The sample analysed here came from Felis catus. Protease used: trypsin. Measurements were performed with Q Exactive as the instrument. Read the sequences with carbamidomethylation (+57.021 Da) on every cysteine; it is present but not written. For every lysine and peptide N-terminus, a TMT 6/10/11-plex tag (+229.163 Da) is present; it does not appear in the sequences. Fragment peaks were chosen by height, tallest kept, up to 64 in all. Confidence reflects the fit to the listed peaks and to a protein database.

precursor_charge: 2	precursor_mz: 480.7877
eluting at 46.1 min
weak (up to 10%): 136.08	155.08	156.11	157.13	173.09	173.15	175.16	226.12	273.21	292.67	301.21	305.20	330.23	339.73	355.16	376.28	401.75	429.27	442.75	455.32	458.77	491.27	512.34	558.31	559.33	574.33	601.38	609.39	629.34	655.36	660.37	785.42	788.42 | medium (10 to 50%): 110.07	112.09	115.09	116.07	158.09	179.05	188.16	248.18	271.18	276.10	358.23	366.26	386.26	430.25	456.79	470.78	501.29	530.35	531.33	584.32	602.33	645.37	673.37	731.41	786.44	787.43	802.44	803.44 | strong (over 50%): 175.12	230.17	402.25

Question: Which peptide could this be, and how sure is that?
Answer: {"AEATALR": 0.98}

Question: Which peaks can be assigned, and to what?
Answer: 175.12 -> y1+ | 230.17 -> tag ion | 402.25 -> a2+ | 673.37 -> b5+ | 602.33 -> b4+ | 158.09 -> y1-NH3+ | 501.29 -> b3+ | 531.33 -> y5+ | 271.18 -> y2-NH3+ | 430.25 -> b2+ | 584.32 -> b4-H2O+ | 112.09 -> imm(R-NH3) | 645.37 -> a5+ | 655.36 -> b5-H2O+ | 301.21 -> b1+ | 273.21 -> a1+ | 660.37 -> y6+ | 155.08 -> int AT-H2O | 173.09 -> int AT

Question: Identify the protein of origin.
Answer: Harmonin-binding protein USHBP1 PDZ-binding domain-containing protein (USHBP1, A0ABI8A5P5), residues 337 to 343 (other genes whose proteins hold it: 1).

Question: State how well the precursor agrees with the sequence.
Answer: The m/z calculates to 480.7874, so the error is +0.6 ppm.

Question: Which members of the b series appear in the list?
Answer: b1, b2, b3, b4 and b5.